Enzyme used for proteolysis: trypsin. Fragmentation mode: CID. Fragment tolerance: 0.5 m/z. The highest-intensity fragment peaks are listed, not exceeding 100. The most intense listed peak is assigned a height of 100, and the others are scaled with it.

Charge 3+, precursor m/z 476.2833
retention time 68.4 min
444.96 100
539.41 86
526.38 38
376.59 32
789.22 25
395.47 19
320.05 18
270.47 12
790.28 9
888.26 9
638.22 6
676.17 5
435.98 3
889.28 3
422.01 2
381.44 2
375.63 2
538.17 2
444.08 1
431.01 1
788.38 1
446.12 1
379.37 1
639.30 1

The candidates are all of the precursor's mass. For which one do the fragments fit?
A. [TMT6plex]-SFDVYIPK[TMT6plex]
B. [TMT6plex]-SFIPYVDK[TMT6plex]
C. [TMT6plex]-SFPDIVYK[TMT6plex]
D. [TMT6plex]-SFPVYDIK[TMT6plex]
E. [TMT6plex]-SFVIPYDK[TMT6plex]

(C)

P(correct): 0.99
Identified fragments: 270.47 (y(2)++), 320.05 (y(3)++), 376.59 (y(4)++), 395.47 (b(5)++), 444.96 (b(6)++), 526.38 (b(7)++), 539.41 (y(2)+), 638.22 (y(3)+), 639.30 (y(3)+ M+1), 676.17 (b(4)+), 789.22 (b(5)+), 790.28 (b(5)+ M+1), 888.26 (b(6)+), 889.28 (b(6)+ M+1)